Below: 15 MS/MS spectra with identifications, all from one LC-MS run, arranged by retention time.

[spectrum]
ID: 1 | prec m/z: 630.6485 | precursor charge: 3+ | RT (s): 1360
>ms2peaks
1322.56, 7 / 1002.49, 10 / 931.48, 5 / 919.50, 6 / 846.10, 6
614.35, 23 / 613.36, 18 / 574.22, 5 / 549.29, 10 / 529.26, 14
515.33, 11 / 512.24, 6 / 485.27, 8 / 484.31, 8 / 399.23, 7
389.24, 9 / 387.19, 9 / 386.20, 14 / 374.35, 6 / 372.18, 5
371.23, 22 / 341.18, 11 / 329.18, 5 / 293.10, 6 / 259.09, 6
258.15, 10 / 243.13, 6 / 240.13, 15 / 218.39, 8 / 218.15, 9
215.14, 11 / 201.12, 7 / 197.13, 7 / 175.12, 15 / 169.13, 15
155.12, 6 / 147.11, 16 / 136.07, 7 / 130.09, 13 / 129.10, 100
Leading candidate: KEEAAPVEETKETTEAK (90%)
Ions assigned: {"129.10": "y1-H2O", "130.09": "y1-NH3", "147.11": "y1", "201.12": "y2-NH3", "218.15": "y2", "240.13": "b2-H2O", "258.15": "b2", "329.18": "y3-H2O", "387.19": "b3", "512.24": "b5-NH3", "529.26": "b5", "549.29": "y5"}

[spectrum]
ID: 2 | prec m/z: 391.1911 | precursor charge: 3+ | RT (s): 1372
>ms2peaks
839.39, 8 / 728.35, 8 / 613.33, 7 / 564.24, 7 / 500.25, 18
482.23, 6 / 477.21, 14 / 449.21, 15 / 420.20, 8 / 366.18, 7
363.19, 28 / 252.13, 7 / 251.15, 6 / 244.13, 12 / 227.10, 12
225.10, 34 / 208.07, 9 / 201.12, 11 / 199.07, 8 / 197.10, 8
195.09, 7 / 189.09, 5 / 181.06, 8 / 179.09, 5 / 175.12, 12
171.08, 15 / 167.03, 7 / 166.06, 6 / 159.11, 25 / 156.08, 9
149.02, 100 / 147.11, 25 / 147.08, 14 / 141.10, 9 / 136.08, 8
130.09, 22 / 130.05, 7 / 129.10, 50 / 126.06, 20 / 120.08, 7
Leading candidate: ESVQDLHSEK (99%)
Ions assigned: {"129.10": "y1-H2O", "130.09": "y1-NH3", "147.11": "y1", "189.09": "a2", "199.07": "b2-H2O", "363.19": "y3", "366.18": "int(DLH)", "420.20": "y7-NH3²⁺", "482.23": "y4-H2O", "500.25": "y4", "613.33": "y5", "728.35": "y6", "839.39": "y7-NH3"}

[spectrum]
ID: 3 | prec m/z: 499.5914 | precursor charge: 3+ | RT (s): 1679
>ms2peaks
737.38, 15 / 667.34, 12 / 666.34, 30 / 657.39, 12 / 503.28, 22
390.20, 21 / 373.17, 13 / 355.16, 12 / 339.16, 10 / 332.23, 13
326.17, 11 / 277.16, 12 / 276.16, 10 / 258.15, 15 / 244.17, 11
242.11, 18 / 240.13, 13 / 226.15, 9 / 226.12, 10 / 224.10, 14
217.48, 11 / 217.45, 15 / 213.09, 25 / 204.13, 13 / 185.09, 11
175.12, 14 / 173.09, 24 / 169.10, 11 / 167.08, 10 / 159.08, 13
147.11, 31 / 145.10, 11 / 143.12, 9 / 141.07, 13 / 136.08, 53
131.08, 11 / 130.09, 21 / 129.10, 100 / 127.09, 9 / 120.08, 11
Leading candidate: TPSAPAGEEPDLKGK (90%)
Ions assigned: {"129.10": "y1-H2O", "130.09": "y1-NH3", "147.11": "y1", "204.13": "y2", "258.15": "a3", "332.23": "y3", "339.16": "b4-H2O", "657.39": "y6"}
Probable second peptide in the scan: GTTAYLNEK, 2+, precursor 498.75. Ions: b2 159.08, y2 276.16, y3 390.20, y4 503.28, y5 666.34, y6 737.38

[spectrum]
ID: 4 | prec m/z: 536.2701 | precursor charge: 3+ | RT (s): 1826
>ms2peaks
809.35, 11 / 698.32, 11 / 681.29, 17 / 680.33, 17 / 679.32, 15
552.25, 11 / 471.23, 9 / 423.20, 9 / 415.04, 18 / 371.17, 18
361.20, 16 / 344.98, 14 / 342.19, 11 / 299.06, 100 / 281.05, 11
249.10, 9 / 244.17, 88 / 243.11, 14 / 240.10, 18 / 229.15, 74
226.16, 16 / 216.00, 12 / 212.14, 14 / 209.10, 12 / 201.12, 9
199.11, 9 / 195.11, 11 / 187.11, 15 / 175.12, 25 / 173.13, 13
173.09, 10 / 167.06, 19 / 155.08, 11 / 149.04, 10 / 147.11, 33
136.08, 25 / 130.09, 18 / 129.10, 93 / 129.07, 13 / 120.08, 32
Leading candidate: KM[Oxidation]FEEQANQQIPK (99%)
Ions assigned: {"120.08": "immonium F", "129.10": "y1-H2O", "130.09": "y1-NH3", "147.11": "y1", "212.14": "b2-CH4SO", "226.16": "y2-H2O", "244.17": "y2", "371.17": "int(NQQ)", "423.20": "b3", "552.25": "b4", "681.29": "b5", "809.35": "b6"}

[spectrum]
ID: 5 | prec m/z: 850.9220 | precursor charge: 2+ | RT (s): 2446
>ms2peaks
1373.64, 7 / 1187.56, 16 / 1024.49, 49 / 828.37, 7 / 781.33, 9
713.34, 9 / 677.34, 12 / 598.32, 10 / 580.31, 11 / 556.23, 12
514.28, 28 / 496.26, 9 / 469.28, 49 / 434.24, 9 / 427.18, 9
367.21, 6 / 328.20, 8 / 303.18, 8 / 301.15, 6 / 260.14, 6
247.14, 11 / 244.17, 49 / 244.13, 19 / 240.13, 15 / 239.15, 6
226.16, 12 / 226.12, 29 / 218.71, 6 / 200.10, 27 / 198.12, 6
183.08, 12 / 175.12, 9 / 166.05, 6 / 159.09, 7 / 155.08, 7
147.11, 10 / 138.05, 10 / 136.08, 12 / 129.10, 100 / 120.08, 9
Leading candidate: AQKWYPVDDEPQPK (90%)
Ions assigned: {"129.10": "y1-H2O", "136.08": "immonium Y", "147.11": "y1", "159.09": "immonium W", "183.08": "b2-NH3", "198.12": "int(PQ-CO)", "200.10": "b2", "226.12": "int(PQ)", "226.16": "y2-H2O", "244.17": "y2", "328.20": "b3", "427.18": "int(PVDD)", "469.28": "y4", "496.26": "b4-H2O", "514.28": "b4", "556.23": "int(PVDDE)", "580.31": "y5-H2O", "598.32": "y5", "677.34": "b5", "713.34": "y6", "828.37": "y7", "1024.49": "y9", "1187.56": "y10", "1373.64": "y11"}

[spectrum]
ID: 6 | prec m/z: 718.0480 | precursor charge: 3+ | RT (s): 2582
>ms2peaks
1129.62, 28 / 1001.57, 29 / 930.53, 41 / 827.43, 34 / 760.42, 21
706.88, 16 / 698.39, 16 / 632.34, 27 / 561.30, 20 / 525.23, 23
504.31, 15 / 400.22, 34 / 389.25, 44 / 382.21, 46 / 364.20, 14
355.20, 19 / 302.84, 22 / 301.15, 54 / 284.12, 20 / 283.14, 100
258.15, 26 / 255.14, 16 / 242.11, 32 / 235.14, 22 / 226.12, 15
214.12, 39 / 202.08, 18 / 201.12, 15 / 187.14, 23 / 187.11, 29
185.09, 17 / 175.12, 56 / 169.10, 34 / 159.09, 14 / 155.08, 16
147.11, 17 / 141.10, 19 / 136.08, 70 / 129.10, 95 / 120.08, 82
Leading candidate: VNSVVPGSPADQAGLKAGDTIR (99%)
Ions assigned: {"141.10": "int(PA-CO)", "155.08": "int(PG)", "169.10": "int(PA)", "175.12": "y1", "185.09": "int(SP)", "187.11": "int(SV)", "202.08": "int(NS)", "214.12": "b2", "242.11": "int(PGS)", "283.14": "b3-H2O", "284.12": "b3-NH3", "301.15": "b3", "382.21": "b4-H2O", "389.25": "y3", "400.22": "b4", "525.23": "int(PGSPAD)", "561.30": "y5", "632.34": "y6", "706.88": "y14²⁺", "760.42": "y7", "827.43": "y17²⁺", "930.53": "y9", "1001.57": "y10", "1129.62": "y11"}

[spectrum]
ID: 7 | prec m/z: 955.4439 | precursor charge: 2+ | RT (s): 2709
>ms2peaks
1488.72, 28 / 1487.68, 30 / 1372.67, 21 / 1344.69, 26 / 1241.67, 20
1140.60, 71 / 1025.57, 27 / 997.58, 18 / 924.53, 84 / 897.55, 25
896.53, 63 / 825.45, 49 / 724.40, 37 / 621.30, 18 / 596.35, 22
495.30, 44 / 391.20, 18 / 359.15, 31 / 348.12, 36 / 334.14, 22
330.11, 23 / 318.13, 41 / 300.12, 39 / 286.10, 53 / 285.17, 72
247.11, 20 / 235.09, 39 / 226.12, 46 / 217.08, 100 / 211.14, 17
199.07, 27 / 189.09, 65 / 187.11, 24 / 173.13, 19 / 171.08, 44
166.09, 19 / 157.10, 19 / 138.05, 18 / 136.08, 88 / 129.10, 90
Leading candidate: RQPLTQTVTDTMDTSTD (99%)
Ions assigned: {"217.08": "y2-H2O", "235.09": "y2", "285.17": "b2", "300.12": "int(TDT-H2O)", "318.13": "int(TDT)", "330.11": "int(DTM-H2O)", "348.12": "int(DTM)", "495.30": "b4", "596.35": "b5", "724.40": "b6", "825.45": "b7", "896.53": "a8", "924.53": "b8", "997.58": "a9", "1025.57": "b9", "1140.60": "b10", "1241.67": "b11", "1344.69": "a12", "1372.67": "b12"}

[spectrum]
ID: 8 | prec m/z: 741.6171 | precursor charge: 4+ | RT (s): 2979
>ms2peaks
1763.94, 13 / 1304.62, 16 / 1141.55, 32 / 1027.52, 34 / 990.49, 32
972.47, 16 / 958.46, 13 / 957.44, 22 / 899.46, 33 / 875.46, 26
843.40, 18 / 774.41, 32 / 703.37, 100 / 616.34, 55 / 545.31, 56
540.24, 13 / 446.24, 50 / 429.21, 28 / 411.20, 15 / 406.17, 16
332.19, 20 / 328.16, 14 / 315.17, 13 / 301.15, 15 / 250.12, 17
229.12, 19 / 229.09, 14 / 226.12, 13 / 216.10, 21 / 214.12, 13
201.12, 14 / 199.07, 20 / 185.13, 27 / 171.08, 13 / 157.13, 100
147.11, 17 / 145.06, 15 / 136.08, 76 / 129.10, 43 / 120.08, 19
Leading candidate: AIGDARDSLQNYQGGVSGAIDTASAVNNAK (90%)
Ions assigned: {"129.10": "y1-H2O", "136.08": "immonium Y", "145.06": "int(SG)", "147.11": "y1", "157.13": "a2", "185.13": "b2", "201.12": "y2-NH3", "214.12": "int(VN)", "216.10": "int(SGA)", "229.09": "int(NN)", "229.12": "int(ID)", "301.15": "int(GGVS)", "315.17": "y3-NH3", "328.16": "int(VNN)", "332.19": "y3", "406.17": "int(QNY)", "429.21": "y4-NH3", "446.24": "y4", "545.31": "y5", "616.34": "y6", "703.37": "y7", "774.41": "y8", "875.46": "y9", "899.46": "b9", "972.47": "y10-H2O", "990.49": "y10", "1027.52": "b10", "1141.55": "b11", "1304.62": "b12"}

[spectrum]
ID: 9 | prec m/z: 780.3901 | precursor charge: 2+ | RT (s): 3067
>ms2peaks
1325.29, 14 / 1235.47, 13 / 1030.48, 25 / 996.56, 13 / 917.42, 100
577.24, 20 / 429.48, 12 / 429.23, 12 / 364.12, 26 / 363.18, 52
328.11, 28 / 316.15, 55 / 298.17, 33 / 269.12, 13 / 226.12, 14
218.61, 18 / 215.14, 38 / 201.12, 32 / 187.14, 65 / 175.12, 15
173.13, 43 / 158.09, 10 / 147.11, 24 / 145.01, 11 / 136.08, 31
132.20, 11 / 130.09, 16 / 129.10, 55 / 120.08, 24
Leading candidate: TITVDIPGGVEDGMR (90%)
Ions assigned: {"158.09": "y1-NH3", "173.13": "int(TV-CO)", "175.12": "y1", "187.14": "a2", "201.12": "int(TV)", "215.14": "b2", "298.17": "b3-H2O", "316.15": "int(TVD)", "363.18": "y3", "429.23": "int(ITVD)", "917.42": "y9"}

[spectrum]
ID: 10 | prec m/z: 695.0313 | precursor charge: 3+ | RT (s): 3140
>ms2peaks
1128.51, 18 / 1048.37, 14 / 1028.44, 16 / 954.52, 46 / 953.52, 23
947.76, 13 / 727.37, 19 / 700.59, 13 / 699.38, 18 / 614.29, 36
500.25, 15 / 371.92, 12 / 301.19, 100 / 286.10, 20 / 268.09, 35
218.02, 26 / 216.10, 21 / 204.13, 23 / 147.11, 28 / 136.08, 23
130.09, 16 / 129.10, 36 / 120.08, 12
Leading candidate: REDVNITANDLLNTNVPGK (90%)
Ions assigned: {"129.10": "y1-H2O", "130.09": "y1-NH3", "147.11": "y1", "204.13": "y2", "216.10": "int(NT)", "301.19": "y3", "500.25": "b4", "614.29": "b5", "699.38": "a6", "727.37": "b6"}

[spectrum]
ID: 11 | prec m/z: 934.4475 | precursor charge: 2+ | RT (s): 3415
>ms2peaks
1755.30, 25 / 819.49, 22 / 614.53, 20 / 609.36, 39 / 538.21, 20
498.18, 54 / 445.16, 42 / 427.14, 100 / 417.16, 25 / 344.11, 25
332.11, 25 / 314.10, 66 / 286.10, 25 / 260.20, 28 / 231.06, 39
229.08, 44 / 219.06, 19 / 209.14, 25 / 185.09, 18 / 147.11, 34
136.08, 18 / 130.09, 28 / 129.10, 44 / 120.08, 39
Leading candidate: [Acetyl]-ADDTATTEDSPITFTIK (90%)
Ions assigned: {"120.08": "immonium F", "129.10": "y1-H2O", "130.09": "y1-NH3", "147.11": "y1", "185.09": "int(SP)", "229.08": "b2", "231.06": "int(DD)", "260.20": "y2", "314.10": "int(DDT-H2O)", "332.11": "int(DDT)", "344.11": "b3", "417.16": "a4", "427.14": "b4-H2O", "445.16": "b4", "498.18": "b5-H2O", "609.36": "y5", "819.49": "y7"}

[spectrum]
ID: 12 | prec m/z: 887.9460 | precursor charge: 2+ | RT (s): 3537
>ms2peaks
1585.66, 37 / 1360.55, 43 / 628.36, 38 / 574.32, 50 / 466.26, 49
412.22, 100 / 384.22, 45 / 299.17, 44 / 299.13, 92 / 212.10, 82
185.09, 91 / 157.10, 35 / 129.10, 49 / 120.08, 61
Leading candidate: SPNIVFEDADIENALK (90%)
Ions assigned: {"120.08": "immonium F", "129.10": "y1-H2O", "157.10": "a2", "185.09": "b2", "212.10": "int(PN)", "299.13": "b3", "299.17": "int(NAL)", "384.22": "a4", "412.22": "b4", "574.32": "y5"}

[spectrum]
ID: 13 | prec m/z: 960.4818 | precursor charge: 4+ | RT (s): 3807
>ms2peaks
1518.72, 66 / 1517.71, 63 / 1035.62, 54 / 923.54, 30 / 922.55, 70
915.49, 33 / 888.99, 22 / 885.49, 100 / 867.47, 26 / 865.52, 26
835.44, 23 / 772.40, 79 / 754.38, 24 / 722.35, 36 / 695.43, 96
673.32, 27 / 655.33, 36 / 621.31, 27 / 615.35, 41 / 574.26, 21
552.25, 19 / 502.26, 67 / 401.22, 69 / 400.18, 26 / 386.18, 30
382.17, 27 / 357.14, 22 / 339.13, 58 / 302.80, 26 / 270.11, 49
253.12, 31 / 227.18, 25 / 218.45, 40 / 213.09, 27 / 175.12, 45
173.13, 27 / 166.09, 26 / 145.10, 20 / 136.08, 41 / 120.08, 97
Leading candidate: TFHTSVVLPDGSVFITGGQAHGLPFNEDTAQLTPER (90%)
Ions assigned: {"120.08": "immonium F", "175.12": "y1", "213.09": "int(PD)", "270.11": "int(PDG)", "357.14": "int(PDGS)", "386.18": "b3", "401.22": "y3", "502.26": "y4", "574.26": "b5", "615.35": "y5", "621.31": "b12²⁺", "655.33": "b6-H2O", "754.38": "b7-H2O", "772.40": "b7", "867.47": "b8-H2O", "885.49": "b8", "915.49": "y8", "1517.71": "y13", "1518.72": "y13 isotope"}

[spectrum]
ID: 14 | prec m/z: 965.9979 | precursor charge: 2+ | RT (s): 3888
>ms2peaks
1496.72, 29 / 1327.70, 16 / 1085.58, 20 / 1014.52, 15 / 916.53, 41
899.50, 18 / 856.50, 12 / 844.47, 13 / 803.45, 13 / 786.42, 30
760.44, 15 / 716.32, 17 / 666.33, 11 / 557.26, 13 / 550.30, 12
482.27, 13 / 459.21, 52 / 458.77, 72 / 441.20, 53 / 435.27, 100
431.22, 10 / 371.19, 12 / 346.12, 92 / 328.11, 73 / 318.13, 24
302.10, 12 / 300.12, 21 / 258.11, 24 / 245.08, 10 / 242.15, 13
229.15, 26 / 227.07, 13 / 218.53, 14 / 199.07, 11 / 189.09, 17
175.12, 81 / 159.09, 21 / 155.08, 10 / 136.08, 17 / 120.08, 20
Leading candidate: [Acetyl]-SDTIQELADIPRDFLR (99%)
Ions assigned: {"120.08": "immonium F", "175.12": "y1", "227.07": "b2-H2O", "245.08": "b2", "258.11": "int(QE)", "318.13": "a3", "328.11": "b3-H2O", "346.12": "b3", "371.19": "int(IQE)", "431.22": "a4", "435.27": "y3", "441.20": "b4-H2O", "459.21": "b4", "482.27": "int(DIPR)", "550.30": "y4", "716.32": "b6", "786.42": "y6-NH3", "803.45": "y6", "899.50": "y7-NH3", "916.53": "y7", "1014.52": "y8-NH3", "1085.58": "y9-NH3", "1327.70": "y11-NH3", "1496.72": "b13"}

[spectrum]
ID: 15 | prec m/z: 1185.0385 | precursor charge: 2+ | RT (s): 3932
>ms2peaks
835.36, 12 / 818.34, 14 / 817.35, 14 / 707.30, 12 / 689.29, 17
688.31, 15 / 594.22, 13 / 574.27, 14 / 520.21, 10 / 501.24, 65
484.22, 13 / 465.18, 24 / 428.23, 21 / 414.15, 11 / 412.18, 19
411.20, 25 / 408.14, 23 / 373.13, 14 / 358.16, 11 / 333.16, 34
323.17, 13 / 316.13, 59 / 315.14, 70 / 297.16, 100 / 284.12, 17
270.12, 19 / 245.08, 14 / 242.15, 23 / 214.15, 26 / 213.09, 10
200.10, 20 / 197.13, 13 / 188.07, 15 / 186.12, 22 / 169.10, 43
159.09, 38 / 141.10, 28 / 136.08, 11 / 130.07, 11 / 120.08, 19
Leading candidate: QIWYDEIAAGTTFADADPAQW (90%)
Ions assigned: {"120.08": "immonium F", "136.08": "immonium Y", "141.10": "int(PA-CO)", "159.09": "immonium W", "169.10": "int(PA)", "200.10": "int(AQ)", "213.09": "int(DP)", "214.15": "a2", "242.15": "b2", "245.08": "int(DE)", "284.12": "int(ADP)", "297.16": "int(PAQ)", "315.14": "y2-H2O", "316.13": "y2-NH3", "333.16": "y2", "358.16": "int(DEI)", "373.13": "int(ADAD)", "408.14": "int(YDE)", "411.20": "b3-NH3", "412.18": "int(DPAQ)", "428.23": "b3", "465.18": "int(WYD)", "484.22": "y4-NH3", "501.24": "y4", "574.27": "b4-NH3", "594.22": "int(WYDE)", "688.31": "b5-H2O", "689.29": "b5-NH3", "817.35": "b6-H2O", "818.34": "b6-NH3", "835.36": "b6"}

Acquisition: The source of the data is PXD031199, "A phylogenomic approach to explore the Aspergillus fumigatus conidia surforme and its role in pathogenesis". Sample conditions: material: conidial surface peptides (trypsin shaving); medium: potato dextrose agar. Proteins were proteolysed with trypsin. Data were collected on Q Exactive HF.